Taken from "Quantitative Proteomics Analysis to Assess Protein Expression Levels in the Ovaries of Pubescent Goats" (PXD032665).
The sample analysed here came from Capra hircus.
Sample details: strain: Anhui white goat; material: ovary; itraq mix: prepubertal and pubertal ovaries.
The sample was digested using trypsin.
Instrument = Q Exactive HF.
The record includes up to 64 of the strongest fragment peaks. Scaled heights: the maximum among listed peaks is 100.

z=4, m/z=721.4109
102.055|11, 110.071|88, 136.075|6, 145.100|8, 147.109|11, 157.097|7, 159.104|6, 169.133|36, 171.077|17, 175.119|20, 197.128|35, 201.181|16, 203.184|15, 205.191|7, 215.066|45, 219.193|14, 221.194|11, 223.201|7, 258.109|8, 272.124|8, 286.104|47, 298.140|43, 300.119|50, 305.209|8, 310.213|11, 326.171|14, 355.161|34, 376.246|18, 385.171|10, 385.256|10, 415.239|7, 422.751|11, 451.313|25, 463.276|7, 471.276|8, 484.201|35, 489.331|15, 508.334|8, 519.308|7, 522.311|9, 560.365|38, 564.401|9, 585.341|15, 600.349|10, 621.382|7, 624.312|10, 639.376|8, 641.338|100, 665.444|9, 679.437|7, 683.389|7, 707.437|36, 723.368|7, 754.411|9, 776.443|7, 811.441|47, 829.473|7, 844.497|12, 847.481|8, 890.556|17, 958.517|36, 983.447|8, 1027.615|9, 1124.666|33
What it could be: {"(itraq8)-ALAFHPVEPVLVTASEDHTLK(itraq8)": "99%"}
Modifications: an iTRAQ 8-plex tag on the N-terminus and an iTRAQ 8-plex tag on K21
Molecular formula: C118[13C]14H212N32[15N]2O37
Mass error: -0.6 ppm
Share of listed intensity explained: 32%
Precursor neutral mass: 2881.614 Da
Residues whose order the peaks leave open: V7-E8, P9-V10, L11-H18
Ions assigned: 451.31 [y1]; 564.40 [y2]; 665.44 [y3]; 376.25 [b1]; 489.33 [b2]; 560.37 [b3]; 707.44 [b4]; 844.50 [b5]; 422.75 [b5++]; 471.28 [b6++]; 585.34 [b8++]; 683.39 [b10++]; 811.44 [b20+++]; 679.44 [a4]; 310.21 [int(PVL)]; 326.17 [int(PVE)]; 102.06 [imm(E)]; 110.07 [imm(H)]; 305.21 [tag ion]